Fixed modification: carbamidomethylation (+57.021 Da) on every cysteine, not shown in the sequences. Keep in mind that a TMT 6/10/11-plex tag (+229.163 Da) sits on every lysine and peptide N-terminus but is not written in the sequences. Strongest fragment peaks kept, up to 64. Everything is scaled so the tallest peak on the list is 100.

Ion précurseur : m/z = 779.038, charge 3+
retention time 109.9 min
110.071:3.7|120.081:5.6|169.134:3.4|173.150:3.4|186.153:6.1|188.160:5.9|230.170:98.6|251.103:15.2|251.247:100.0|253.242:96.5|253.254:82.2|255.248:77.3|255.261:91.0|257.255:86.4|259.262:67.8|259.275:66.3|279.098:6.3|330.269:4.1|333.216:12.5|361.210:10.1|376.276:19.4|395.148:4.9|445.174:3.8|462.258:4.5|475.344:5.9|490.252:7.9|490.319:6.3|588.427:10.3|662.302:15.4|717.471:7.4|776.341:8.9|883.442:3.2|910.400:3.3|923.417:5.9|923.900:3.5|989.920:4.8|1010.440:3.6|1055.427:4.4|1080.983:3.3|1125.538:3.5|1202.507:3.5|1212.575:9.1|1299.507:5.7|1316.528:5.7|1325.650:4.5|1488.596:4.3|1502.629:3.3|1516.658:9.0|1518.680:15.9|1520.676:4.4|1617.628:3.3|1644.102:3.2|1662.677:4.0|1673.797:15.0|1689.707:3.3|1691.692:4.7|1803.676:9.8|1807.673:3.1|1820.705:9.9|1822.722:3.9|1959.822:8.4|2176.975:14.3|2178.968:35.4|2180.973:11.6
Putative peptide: MEGDNFSLSGNAANGENK, carrying a sodium ion in place of a proton (+21.982 Da) at an undetermined site, 40%
Peaks accounted for:
376.276,y1
490.319,y2
883.442,y6
1125.538,y9
1212.575,y10
1325.650,y11
1673.797,y14
361.210,b1
490.252,b2
662.302,b4
776.341,b5
923.417,b6
1010.440,b7
1959.822,b17
333.216,a1
462.258,a2
120.081,imm(F)
230.170,intact tag

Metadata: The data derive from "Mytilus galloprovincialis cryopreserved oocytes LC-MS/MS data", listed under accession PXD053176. The sample comes from Mytilus galloprovincialis. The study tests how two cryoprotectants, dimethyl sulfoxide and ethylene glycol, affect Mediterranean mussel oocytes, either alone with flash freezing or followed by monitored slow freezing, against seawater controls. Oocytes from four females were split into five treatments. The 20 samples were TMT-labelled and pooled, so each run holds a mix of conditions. Experimental condition: material: oocytes; multiplexed conditions: seawater control, DMSO 1.5 M, ethylene glycol 1.5 M, each cryoprotectant with flash freezing or monitored slow freezing; fraction: 3. The enzyme used for digestion was trypsin. Mass spectrometer: LTQ Orbitrap Elite.